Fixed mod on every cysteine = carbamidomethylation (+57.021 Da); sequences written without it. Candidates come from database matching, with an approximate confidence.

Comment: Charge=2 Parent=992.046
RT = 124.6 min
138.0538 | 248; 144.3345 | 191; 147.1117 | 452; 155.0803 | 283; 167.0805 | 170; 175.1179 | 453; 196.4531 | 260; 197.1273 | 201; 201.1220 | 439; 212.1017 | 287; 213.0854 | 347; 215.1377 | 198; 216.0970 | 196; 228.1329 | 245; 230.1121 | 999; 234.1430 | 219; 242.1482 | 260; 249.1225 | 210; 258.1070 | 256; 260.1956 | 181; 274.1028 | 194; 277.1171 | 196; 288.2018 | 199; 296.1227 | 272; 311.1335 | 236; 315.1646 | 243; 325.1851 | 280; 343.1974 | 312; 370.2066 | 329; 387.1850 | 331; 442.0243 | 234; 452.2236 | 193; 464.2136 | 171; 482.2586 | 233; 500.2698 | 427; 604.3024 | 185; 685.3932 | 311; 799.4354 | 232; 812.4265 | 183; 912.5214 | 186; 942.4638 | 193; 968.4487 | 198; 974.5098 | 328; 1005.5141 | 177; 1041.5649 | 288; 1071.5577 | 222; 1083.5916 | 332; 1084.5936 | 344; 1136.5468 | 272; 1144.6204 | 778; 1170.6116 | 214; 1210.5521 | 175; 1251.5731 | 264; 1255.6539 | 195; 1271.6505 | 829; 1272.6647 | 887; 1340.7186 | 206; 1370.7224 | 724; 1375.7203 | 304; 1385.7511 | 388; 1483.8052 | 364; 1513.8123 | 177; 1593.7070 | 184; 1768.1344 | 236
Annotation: 175.1179 is y1 +R, 685.3932 is y6, 799.4354 is y7 +N, 912.5214 is y8 +L, 1041.5649 is y9 +E, 1170.6116 is y10 +E, 1271.6505 is y11 +T, 1370.7224 is y12 +V, 1483.8052 is y13 +I, 215.1377 is b2 +LT, 387.1850 is b4 +GD, 500.2698 is b5 +L, 1071.5577 is b10, 197.1273 is b2-H2O, 482.2586 is b5-H2O, 274.1028 is internal-TGD, 315.1646 is internal-SQV, 325.1851 is internal-LNP, 1272.6647 is y11 isotope
Possible sequences:
  LTGDLIVTEELNPSQVVR, confident
Modified residues: none
Molecular formula: C86H147N23O30
Cleavages seen: 11 of 17
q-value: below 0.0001
Protein match: Ubiquitin protein ligase E3 component n-recognin 4 (UBR4, A0A671TLH6)
Protein positions: 1265-1282
Protein's organism: Sparus aurata
Neutral mass: 1982.077 Da
Order not fixed by the main ion series: L1-T2, G3-D4, P13-V17

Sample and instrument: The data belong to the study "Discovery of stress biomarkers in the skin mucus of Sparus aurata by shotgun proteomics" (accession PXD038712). The origin of the sample is Sparus aurata. Experimental condition: material: skin mucus; treatment: hypoxia. Digest: trypsin. These spectra were measured on Q Exactive.